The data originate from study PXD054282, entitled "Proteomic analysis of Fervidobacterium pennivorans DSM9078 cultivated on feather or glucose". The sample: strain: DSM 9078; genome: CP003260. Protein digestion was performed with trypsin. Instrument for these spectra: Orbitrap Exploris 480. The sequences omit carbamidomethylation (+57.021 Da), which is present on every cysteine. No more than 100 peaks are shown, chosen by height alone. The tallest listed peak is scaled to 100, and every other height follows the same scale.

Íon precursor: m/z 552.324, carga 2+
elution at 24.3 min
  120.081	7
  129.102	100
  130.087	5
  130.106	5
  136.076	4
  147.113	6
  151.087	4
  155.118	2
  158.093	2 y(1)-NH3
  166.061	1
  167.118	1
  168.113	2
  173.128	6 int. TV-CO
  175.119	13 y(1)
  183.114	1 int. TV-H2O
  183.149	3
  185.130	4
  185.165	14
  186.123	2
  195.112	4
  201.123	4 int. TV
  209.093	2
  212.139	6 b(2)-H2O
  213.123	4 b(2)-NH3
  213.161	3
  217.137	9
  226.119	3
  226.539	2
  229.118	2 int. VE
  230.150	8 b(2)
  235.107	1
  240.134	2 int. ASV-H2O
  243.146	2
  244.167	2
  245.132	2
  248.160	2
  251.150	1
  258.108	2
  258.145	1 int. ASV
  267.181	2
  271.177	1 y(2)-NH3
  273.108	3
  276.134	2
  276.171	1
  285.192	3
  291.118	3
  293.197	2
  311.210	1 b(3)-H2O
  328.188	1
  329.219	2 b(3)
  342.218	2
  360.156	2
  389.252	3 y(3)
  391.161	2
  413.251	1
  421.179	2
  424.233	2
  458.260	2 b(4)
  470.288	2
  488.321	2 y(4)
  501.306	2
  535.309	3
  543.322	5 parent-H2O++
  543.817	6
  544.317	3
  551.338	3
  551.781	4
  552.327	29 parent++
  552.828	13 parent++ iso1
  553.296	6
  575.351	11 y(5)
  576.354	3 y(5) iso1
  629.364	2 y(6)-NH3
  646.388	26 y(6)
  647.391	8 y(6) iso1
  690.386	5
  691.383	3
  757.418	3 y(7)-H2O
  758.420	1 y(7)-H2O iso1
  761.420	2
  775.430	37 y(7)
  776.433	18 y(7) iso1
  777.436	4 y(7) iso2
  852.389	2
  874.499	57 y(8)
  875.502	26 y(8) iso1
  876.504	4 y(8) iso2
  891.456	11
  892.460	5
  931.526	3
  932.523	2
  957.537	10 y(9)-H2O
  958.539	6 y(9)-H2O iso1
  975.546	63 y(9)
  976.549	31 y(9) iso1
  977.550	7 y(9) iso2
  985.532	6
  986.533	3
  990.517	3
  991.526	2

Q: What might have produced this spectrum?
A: KTVEASVTLR
Posterior probability: 99%

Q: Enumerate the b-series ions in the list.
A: b2, b3 and b4.

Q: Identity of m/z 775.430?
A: The ion at m/z 775.430 is y(7), corresponding to the last 7 residues (EASVTLR), charge 1+.

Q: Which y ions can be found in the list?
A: y1, y3, y4, y5, y6, y7, y8 and y9.